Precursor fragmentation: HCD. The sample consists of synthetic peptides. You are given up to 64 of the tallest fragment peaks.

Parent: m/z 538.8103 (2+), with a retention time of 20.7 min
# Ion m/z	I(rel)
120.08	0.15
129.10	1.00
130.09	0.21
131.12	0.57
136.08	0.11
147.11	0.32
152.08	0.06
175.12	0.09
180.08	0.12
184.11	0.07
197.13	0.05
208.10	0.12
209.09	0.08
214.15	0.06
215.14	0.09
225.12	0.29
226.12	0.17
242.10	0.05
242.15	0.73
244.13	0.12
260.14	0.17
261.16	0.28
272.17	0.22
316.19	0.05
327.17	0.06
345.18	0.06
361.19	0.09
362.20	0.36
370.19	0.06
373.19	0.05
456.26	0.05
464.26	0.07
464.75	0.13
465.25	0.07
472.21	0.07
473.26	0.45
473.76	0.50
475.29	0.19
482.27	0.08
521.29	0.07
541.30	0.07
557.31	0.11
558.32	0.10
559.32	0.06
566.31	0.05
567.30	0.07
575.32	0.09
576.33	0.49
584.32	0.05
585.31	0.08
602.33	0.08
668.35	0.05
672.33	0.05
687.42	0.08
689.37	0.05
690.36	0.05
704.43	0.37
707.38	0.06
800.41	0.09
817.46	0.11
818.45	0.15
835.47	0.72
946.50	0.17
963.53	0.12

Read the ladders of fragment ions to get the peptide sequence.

Precursor neutral mass is 1075.606 Da (m/z 538.8103, charge state 2+).

y series, C-terminal residue first, counted from water plus a proton (19.018):
y1 147.11: +128.09 = K
y2 261.16: +114.05 = N
y3 362.20: +101.04 = T
y4 475.29: +113.09 = L/I
y5 576.33: +101.04 = T
y6 704.43: +128.10 = K
y7 835.47: +131.04 = M
y8 963.53: +128.06 = Q
Step from the last y ion to MH+: 113.08 = L/I

Reading from the N-terminal end, the b series starts at a proton (1.007):
b2 242.15: +241.14 = a mass that would fit L/I + Q
b3 373.19: +131.04 = M
b5 602.33: +229.14 = a mass that would fit K + T

Sequence matched: IQMKTLTNK (theoretical mass 1075.606 Da). The ladders do not distinguish L from I.

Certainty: 99%
Peak labels: 129.10 -> y1-H2O; 130.09 -> y1-NH3; 147.11 -> y1; 197.13 -> int(TL-H2O); 214.15 -> a2; 215.14 -> int(TL); 225.12 -> b2-NH3; 242.15 -> b2; 244.13 -> y2-NH3; 260.14 -> int(MK); 261.16 -> y2; 316.19 -> int(TLT); 345.18 -> y3-NH3; 361.19 -> int(MKT); 362.20 -> y3; 373.19 -> b3; 473.26 -> y8-H2O²⁺; 473.76 -> y8-NH3²⁺; 475.29 -> y4; 482.27 -> y8²⁺; 558.32 -> y5-H2O; 576.33 -> y5; 584.32 -> b5-H2O; 585.31 -> b5-NH3; 602.33 -> b5; 704.43 -> y6; 817.46 -> y7-H2O; 818.45 -> y7-NH3; 835.47 -> y7; 946.50 -> y8-NH3; 963.53 -> y8